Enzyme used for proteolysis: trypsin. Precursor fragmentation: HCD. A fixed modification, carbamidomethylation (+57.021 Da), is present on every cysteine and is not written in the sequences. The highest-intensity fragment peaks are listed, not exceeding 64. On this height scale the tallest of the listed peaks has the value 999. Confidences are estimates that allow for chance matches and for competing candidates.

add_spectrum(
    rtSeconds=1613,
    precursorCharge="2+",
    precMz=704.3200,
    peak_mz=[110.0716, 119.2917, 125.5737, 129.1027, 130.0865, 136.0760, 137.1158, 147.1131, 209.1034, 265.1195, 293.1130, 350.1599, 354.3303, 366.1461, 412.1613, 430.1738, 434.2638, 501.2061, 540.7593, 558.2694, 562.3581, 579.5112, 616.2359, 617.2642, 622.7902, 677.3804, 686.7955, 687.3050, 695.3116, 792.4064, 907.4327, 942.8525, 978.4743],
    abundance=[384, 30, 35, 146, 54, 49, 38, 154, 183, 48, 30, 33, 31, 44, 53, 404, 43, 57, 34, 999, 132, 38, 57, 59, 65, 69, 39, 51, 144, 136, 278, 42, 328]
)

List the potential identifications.
1) YEHAN[Deamidated]DDKSSLK [almost certain, 99%]

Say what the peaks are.
147.11: y1 +K, 434.26: y4 +SSL, 562.36: y5 +K, 677.38: y6 +D, 792.41: y7 +D, 907.43: y8 +N[Deamidated], 978.47: y9 +A, 558.27: y10++ +H, 622.79: y11++ +E, 293.11: b2 +YE, 430.17: b3 +H, 501.21: b4 +A, 616.24: b5 +N[Deamidated], 129.10: y1-H2O, 130.09: y1-NH3, 412.16: b3-H2O, 265.12: a2, 695.31: prec-H2O++, 209.10: int. HA, 110.07: immonium H, 136.08: immonium Y

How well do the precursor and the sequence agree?
A theoretical m/z of 704.3230 puts the error at -4.2 ppm.

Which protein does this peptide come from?
Pyridoxal-dependent decarboxylase domain-containing protein 1 (PDXDC1, Q6P996), residues 525 to 536.

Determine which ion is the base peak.
That's y10++ at m/z 558.2694, in other words the last 10 residues (HANDDKSSLK), charge 2+.

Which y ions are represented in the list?
y1, y4, y5, y6, y7, y8, y9, y10 and y11.